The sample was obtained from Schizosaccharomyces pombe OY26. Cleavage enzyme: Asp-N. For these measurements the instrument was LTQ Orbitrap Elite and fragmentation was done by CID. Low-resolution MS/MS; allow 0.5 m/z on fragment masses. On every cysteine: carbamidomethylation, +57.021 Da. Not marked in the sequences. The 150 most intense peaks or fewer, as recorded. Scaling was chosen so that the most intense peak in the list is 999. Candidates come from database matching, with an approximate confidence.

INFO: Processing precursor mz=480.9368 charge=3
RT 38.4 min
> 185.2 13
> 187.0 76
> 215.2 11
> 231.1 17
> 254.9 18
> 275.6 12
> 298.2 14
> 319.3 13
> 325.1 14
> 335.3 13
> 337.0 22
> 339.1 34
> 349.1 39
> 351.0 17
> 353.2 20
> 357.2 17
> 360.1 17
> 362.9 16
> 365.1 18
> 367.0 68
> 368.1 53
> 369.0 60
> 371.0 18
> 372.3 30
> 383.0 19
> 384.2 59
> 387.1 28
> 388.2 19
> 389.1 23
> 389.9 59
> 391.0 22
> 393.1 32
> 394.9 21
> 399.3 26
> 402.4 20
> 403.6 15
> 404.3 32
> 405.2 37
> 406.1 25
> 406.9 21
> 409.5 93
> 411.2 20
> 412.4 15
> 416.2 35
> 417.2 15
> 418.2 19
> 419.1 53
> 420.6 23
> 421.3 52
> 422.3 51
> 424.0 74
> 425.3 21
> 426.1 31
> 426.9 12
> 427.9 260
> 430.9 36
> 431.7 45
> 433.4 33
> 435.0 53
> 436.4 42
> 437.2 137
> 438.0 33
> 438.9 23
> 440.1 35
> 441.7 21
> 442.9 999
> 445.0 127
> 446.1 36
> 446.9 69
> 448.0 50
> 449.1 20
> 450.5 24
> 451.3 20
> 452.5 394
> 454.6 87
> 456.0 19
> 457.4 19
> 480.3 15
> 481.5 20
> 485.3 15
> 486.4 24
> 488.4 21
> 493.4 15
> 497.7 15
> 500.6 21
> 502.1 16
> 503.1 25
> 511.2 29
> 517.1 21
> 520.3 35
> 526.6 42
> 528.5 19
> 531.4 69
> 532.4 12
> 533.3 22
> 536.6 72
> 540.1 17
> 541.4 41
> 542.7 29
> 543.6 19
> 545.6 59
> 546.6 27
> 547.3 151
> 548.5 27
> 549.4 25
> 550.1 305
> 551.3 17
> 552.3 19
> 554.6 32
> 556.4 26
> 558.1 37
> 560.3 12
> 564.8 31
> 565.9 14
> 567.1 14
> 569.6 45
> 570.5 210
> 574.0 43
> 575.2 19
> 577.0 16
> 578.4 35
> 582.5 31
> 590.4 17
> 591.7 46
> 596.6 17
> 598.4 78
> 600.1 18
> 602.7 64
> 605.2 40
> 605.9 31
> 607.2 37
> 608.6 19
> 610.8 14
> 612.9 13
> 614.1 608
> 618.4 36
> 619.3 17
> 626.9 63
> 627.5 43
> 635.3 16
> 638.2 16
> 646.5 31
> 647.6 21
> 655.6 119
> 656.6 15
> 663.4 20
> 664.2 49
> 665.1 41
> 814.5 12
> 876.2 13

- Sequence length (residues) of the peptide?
  12 residues.

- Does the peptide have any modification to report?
  No, none to report.

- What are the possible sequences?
  DVKKRGYKNYGL
Match probability: 99%

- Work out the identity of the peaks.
  y_9 2+: 550.1
y_10 2+: 614.1
y_11 3+: 442.9
b_11 2+: 655.6
y_11-NH3 3+ or b_11 3+: 437.2

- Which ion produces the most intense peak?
  m/z 442.9 is assigned as y_11 3+, that is, the last 11 residues (VKKRGYKNYGL), charge 3+.